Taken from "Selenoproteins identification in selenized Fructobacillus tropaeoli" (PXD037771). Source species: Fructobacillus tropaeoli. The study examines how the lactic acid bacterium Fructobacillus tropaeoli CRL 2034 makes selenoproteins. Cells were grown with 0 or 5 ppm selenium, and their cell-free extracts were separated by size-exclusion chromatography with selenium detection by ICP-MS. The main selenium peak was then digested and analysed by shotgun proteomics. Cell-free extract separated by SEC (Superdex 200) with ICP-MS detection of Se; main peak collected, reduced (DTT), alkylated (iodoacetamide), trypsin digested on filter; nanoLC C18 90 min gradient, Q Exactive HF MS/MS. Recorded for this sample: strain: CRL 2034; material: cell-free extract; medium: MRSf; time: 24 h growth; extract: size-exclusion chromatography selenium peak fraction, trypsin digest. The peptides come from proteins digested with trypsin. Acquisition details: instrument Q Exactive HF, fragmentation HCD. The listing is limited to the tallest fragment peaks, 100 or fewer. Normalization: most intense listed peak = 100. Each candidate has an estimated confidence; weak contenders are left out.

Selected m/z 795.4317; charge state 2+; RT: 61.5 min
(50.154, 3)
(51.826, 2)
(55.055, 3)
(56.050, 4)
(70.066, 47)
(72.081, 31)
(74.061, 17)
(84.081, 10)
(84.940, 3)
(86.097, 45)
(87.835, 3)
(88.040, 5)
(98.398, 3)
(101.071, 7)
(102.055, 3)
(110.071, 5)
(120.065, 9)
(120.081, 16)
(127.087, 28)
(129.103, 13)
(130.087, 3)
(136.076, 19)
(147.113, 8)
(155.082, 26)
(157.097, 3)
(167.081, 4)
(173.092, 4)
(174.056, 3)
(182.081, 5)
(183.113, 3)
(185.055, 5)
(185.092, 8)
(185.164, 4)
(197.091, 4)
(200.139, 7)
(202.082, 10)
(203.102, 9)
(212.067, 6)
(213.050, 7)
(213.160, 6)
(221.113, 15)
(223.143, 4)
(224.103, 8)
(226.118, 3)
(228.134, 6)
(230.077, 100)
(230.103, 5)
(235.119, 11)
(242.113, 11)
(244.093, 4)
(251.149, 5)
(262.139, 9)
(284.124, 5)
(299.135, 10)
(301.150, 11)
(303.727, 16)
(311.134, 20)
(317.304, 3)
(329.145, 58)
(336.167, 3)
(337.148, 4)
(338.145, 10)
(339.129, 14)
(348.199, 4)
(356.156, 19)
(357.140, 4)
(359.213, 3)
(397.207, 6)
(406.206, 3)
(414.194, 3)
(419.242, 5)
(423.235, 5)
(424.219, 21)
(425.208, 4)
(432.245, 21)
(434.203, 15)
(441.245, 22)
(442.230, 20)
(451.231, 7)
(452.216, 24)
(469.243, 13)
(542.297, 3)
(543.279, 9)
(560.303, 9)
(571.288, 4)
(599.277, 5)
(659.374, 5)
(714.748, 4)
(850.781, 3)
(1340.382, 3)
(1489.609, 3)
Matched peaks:
70.066  P immonium
86.097  L/I immonium
72.081  V immonium
127.087  a2
155.082  b2
452.216  b5-NH3
441.245  a5
432.245  y4
356.156  b4
74.061  T immonium
120.081  F immonium
339.129  b4-NH3
469.243  b5
129.103  y1-H2O
242.113  b3
84.081  K-NH3 immonium
338.145  b4-H2O
299.135  int PSN
560.303  y5
262.139  y2
543.279  y5-NH3
224.103  b3-H2O
147.113  y1
101.071  Q immonium
451.231  b5-H2O
599.277  b6-NH3
88.040  D immonium
659.374  y6
542.297  y5-H2O
130.087  y1-NH3
Candidate sequences: {"GPSNIFLTTVQGLDK": "confident, 99%"}
Chemical formula: C71H116N18O23; Monoisotopic mass: 1588.8461 Da; Mass error: +1.7 ppm; Explained intensity: 46%; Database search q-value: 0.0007; From protein: Type I restriction enzyme endonuclease subunit (R53137_KAKDMLNK_01138, A0ABM9MXR0); Location: 363-377; Protein's organism: Fructobacillus tropaeoli; Neutral mass: 1588.849 Da